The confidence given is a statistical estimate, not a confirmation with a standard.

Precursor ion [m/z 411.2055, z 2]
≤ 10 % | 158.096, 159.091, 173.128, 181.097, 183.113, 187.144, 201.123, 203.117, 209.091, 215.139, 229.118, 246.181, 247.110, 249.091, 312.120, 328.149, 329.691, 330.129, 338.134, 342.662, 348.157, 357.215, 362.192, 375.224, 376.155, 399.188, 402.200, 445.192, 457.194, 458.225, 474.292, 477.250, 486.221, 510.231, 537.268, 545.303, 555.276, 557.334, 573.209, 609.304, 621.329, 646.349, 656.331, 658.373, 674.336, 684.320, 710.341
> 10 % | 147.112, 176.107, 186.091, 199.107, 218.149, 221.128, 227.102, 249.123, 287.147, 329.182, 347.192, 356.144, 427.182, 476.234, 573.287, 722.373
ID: FTPEEAK
Reliability: high
Not ruled out: n/a
Elemental formula: C37H56N8O13 | Bond coverage: 6 of 6 | Organism: Bdellovibrio bacteriovorus | Stretches of unproven order: none
Peak assignments:
m/z 147.11: y1
m/z 218.15: y2
m/z 347.19: y3
m/z 476.23: y4
m/z 573.29: y5
m/z 287.15: y5^2
m/z 674.34: y6
m/z 249.12: b2
m/z 201.12: y2-NH3
m/z 329.18: y3-H2O
m/z 458.23: y4-H2O
m/z 555.28: y5-H2O
m/z 221.13: a2
m/z 402.20: parent-H2O^2
m/z 181.10: internal TP-H2O
m/z 199.11: internal TP
m/z 209.09: internal PE-H2O
m/z 227.10: internal PE
m/z 312.12: internal EEA-H2O
m/z 328.15: internal TPE
m/z 330.13: internal EEA
m/z 338.13: internal PEE-H2O
m/z 356.14: internal PEE
m/z 427.18: internal PEEA
m/z 457.19: internal TPEE
Apparently also in the isolation window: VTM(ox)VEVK (2+), giving y2 246.18, b3 348.16, y3 375.22, y4 474.29, y5 621.33, y6 722.37

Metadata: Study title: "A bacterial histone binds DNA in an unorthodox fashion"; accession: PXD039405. Cleavage enzyme: trypsin. Peptide fragmentation: HCD.